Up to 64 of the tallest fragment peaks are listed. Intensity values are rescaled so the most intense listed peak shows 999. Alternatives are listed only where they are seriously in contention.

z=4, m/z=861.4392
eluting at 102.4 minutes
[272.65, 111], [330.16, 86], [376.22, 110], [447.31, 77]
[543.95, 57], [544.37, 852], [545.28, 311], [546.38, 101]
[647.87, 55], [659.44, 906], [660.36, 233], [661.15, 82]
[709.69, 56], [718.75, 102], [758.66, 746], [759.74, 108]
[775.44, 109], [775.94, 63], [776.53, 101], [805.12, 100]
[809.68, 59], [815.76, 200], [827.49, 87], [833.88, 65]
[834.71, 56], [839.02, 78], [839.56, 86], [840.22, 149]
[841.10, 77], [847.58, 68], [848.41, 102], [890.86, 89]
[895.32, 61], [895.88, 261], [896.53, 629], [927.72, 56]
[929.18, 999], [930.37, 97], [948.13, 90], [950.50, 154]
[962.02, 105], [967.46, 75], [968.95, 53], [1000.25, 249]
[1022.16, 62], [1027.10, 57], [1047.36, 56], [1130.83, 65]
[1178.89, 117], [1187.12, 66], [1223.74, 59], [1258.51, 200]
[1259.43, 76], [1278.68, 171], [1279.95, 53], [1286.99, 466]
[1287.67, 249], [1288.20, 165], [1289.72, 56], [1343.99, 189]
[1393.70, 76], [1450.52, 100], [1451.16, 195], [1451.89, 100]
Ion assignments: 376.22 is y(1), 447.31 is y(2), 544.37 is y(3), 272.65 is y(3)++, 659.44 is y(4), 330.16 is y(4)++, 758.66 is y(5), 718.75 is b(11)++, 775.44 is b(12)++, 1130.83 is b(18)++, 1187.12 is b(19)++, 1258.51 is b(21)++, 1286.99 is b(22)++, 1450.52 is b(25)++, 545.28 is y(3) M+1, 660.36 is y(4) M+1, 759.74 is y(5) M+1
Top hit: NK[+229.1629]PFNEGYNAANGEYVDM[+15.9949]LAAGIVDPAK[+229.1629] (90%)
Mods: a TMT 6/10/11-plex tag on K2, oxidation on M18 and a TMT 6/10/11-plex tag on K28
Elemental formula: C147[13C]8H238N36[15N]2O48S
Error: -0.1 ppm
Share of listed intensity explained: 43%
Backbone bonds with an ion: 11 of 27
From protein: Chaperonin GroEL (groEL, B1X3Z7)
Residues: 471-498
Precursor neutral mass: 3441.728 Da

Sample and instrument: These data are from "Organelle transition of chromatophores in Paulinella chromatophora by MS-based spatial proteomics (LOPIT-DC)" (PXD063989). Organism(s): Paulinella chromatophora. Digestion: trypsin. The instrument was Orbitrap Fusion Lumos, and the fragmentation method was CID. Fragment m/z values are accurate only to about 0.5.